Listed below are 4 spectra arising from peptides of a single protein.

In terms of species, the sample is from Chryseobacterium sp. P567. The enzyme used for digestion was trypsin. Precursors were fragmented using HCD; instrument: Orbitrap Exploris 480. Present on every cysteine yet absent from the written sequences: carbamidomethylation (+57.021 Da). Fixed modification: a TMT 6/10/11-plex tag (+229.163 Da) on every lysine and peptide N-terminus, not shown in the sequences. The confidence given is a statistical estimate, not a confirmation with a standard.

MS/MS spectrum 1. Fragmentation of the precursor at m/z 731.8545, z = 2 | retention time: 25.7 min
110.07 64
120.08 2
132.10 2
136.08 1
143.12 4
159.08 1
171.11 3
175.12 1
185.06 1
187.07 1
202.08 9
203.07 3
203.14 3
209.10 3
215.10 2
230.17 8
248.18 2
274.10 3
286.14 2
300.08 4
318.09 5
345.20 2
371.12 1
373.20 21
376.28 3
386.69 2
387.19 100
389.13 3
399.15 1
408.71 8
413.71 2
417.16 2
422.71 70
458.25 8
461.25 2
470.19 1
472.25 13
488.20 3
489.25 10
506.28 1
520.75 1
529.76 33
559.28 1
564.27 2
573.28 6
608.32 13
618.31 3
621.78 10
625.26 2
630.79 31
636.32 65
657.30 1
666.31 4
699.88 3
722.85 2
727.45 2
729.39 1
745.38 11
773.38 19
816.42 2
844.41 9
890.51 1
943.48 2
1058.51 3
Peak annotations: 132.10: y1 +L, 203.14: y2 +A, 345.20: b1 +D, 489.25: b3 +GS, 636.32: b4 +F, 773.38: b5 +H, 844.41: b6 +A, 422.71: b6++, 943.48: b7 +V, 472.25: b7++, 1058.51: b8 +D, 529.76: b8++, 573.28: b9++ +S, 630.79: b10++ +D, 666.31: b11++ +A, 618.31: b4-H2O, 413.71: b6-H2O++, 520.75: b8-H2O++, 564.27: b9-H2O++, 621.78: b10-H2O++, 657.30: b11-H2O++, 461.25: a3, 608.32: a4, 745.38: a5, 816.42: a6, 722.85: prec-H2O++, 143.12: int(AV-CO), 159.08: int(DA-CO), 171.11: int(AV), 185.06: int(DS-H2O), 187.07: int(DA), 203.07: int(DS), 209.10: int(HA), 215.10: int(VD), 274.10: int(SDA), 286.14: int(AVD), 300.08: int(DSD-H2O), 318.09: int(DSD), 389.13: int(DSDA), 417.16: int(VDSD), 110.07: immonium H, 120.08: immonium F, 230.17: intact tag
First choice: DGSFHAVDSDAL
P(correct): 99%
Also possible: nothing close

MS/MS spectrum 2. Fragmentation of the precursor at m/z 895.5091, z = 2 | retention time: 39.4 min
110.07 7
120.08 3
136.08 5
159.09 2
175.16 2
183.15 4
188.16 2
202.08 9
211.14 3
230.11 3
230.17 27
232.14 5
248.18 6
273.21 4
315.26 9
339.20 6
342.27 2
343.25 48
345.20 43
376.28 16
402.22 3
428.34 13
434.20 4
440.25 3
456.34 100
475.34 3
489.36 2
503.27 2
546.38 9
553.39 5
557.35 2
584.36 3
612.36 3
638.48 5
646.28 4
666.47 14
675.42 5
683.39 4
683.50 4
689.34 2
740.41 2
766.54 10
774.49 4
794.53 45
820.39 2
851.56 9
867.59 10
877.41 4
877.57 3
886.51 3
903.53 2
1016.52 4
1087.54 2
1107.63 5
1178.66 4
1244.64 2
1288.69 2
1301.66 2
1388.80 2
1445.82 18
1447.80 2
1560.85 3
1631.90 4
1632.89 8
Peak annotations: 376.28: y1 +K, 489.36: y2 +I, 546.38: y3 +G, 675.42: y4 +E, 774.49: y5 +V, 903.53: y6 +E, 1107.63: y8 +GF, 1178.66: y9 +A, 1388.80: y11 +PL, 1445.82: y12 +G, 345.20: b1 +N[+0.9840], 402.22: b2 +G, 612.36: b4 +PL, 683.39: b5 +A, 740.41: b6 +G, 1016.52: b8 +FE, 1244.64: b10 +VE, 1301.66: b11 +G, 584.36: a4, 886.51: prec-H2O++, 339.20: int(GPLA), 120.08: immonium F, 230.17: intact tag
First choice: N[+0.9840]GPLAGFEVEGIK
P(correct): 99%
Also possible: nothing close

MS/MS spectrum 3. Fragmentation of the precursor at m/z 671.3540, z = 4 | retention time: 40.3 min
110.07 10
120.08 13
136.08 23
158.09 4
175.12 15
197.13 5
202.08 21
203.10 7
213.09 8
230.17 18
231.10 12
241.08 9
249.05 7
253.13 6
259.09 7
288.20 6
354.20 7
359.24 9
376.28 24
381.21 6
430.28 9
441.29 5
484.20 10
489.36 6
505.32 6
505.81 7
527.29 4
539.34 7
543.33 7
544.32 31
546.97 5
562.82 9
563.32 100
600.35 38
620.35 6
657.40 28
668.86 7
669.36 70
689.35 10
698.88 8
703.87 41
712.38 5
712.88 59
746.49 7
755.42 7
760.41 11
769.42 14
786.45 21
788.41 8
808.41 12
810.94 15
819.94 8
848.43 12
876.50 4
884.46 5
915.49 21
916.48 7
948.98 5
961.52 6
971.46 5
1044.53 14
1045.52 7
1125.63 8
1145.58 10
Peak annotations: 175.12: y1 +R, 288.20: y2 +L, 359.24: y3 +A, 430.28: y4 +A, 544.32: y5 +N, 657.40: y6 +I, 786.45: y7 +E, 915.49: y8 +E, 1044.53: y9 +E, 1145.58: y10 +T, 441.29: b3++ +KFF, 505.81: b4++ +E, 1125.63: b5 +D, 563.32: b5++, 669.36: b7++ +PD, 712.88: b8++ +S, 769.42: b9++ +I, 819.94: b10++ +T, 884.46: b11++ +E, 948.98: b12++ +E, 158.09: y1-NH3, 527.29: y5-NH3, 703.87: b8-H2O++, 760.41: b9-H2O++, 810.94: b10-H2O++, 203.10: int(TE-CO), 213.09: int(DP), 231.10: int(TE), 241.08: int(EE-H2O), 259.09: int(EE), 120.08: immonium F, 230.17: intact tag
First choice: KFFEDPDSITEEEINAALR
P(correct): 99%
Also possible: nothing close

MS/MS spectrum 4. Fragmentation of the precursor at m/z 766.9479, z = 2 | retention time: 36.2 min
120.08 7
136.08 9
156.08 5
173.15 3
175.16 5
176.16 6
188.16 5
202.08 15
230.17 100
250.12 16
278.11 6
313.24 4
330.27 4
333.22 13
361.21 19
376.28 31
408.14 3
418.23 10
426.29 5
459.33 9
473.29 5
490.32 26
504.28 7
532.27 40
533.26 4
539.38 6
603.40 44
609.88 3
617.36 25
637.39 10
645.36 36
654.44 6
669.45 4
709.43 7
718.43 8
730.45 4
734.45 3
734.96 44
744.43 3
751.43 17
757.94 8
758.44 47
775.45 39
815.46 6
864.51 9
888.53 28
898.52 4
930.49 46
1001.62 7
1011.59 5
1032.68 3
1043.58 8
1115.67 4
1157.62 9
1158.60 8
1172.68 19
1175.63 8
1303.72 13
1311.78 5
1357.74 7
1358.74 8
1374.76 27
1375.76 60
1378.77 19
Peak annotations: 376.28: y1 +K, 490.32: y2 +N, 603.40: y3 +L, 718.43: y4 +D, 775.45: y5 +G, 888.53: y6 +I, 1001.62: y7 +I, 1115.67: y8 +N, 1172.68: y9 +G, 361.21: b1 +M, 418.23: b2 +G, 532.27: b3 +N, 645.36: b4 +I, 758.44: b5 +I, 815.46: b6 +G, 930.49: b7 +D, 1043.58: b8 +L, 1157.62: b9 +N, 473.29: y2-NH3, 333.22: a1, 504.28: a3, 617.36: a4, 730.45: a5, 757.94: prec-H2O++, 230.17: intact tag
First choice: MGNIIGDLNK
P(correct): 99%
Also possible: nothing close

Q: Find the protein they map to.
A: Elongation factor G (fusA, A0A1Z3W7D5, Chryseobacterium indologenes).

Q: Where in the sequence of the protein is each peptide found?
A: KFFEDPDSITEEEINAALR (240-258), NGPLAGFEVEGIK (564-576), DGSFHAVDSDAL (581-592), MGNIIGDLNK (629-638).

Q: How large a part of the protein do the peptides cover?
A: They cover 8% of the protein, 54 of its 705 residues.